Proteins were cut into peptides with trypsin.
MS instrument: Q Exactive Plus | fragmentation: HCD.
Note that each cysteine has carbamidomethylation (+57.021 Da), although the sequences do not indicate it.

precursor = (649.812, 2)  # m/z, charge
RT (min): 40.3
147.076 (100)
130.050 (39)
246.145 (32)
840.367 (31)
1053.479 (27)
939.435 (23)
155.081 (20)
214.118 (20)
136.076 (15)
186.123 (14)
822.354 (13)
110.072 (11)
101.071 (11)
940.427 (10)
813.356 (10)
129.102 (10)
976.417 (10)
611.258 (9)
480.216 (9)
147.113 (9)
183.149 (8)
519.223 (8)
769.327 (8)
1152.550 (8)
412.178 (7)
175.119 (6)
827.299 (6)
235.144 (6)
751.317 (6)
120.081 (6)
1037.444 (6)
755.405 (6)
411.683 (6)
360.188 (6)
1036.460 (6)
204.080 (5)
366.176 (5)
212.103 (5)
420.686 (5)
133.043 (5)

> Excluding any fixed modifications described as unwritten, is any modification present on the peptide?
No, there is none to report.

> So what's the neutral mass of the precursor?
Result 1297.609 Da; calc: (m/z − 1.00728) × 2.

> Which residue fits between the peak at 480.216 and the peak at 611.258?
The spacing of 131.042 matches methionine (M), whose residue mass is 131.040.

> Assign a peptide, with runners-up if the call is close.
LDHNMGTAVNVQ
Probability: 0.99

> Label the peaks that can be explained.
101.071 (imm. Q), 110.072 (imm. H), 130.050 (y1-NH3), 147.076 (y1), 186.123 (VN-CO internal), 214.118 (VN internal), 246.145 (y2), 360.188 (y3), 366.176 (b3), 411.683 (b8-H2O++), 412.178 (b8-NH3++), 420.686 (b8++), 480.216 (b4), 611.258 (b5), 751.317 (b7-H2O), 769.327 (b7), 822.354 (b8-H2O), 840.367 (b8), 939.435 (b9), 1036.460 (b10-NH3), 1053.479 (b10), 1152.550 (b11)

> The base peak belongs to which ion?
The peak at m/z 147.076 is assigned to y1, which represents the last residue (Q), charge 1+.